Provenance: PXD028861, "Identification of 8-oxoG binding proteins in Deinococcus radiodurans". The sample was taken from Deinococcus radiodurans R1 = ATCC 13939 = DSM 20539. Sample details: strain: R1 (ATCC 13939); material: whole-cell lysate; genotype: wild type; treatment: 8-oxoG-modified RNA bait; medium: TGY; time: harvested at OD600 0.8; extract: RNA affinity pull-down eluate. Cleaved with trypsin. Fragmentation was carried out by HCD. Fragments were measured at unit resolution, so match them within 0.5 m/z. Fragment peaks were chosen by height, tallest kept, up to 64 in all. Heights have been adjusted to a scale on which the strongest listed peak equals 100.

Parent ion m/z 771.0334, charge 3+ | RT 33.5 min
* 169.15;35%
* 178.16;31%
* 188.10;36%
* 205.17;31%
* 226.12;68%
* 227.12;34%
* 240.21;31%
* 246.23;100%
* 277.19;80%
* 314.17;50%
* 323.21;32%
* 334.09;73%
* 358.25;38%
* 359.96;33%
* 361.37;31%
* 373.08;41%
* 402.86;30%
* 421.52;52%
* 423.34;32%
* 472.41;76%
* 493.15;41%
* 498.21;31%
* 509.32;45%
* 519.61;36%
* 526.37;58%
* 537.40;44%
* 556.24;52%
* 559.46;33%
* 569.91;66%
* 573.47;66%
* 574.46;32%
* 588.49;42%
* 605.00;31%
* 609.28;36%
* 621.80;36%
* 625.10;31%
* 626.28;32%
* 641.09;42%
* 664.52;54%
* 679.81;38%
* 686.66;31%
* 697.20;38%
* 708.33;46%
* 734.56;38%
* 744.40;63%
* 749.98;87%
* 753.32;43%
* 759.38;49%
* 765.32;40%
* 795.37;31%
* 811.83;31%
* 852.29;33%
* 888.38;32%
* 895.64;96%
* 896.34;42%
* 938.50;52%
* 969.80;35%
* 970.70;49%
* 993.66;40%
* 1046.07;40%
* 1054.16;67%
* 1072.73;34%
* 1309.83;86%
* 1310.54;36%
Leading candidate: GM[Oxidation]ESTSPAPKPGDAPQSNAPEVK (confidence 99%)
Modifications: oxidation on M2
Calculated monoisotopic mass: 2310.0798 Da
Matched intensity: 24%
Bond coverage: 8 of 22
Protein's organism: Deinococcus radiodurans
Order not fixed by the main ion series: G1-M2, S4-T5, P7-K10, P11-Q16, S17-A19, P20-E21, V22-K23
Peak assignments:
  205.17 b2+
  246.23 y2+
  334.09 b3+
  472.41 y4+
  609.28 b6+
  744.40 y7+
  765.32 parent-H2O+++
  852.29 y17++
  895.64 y18++
  1054.16 y21++
  1309.83 y13+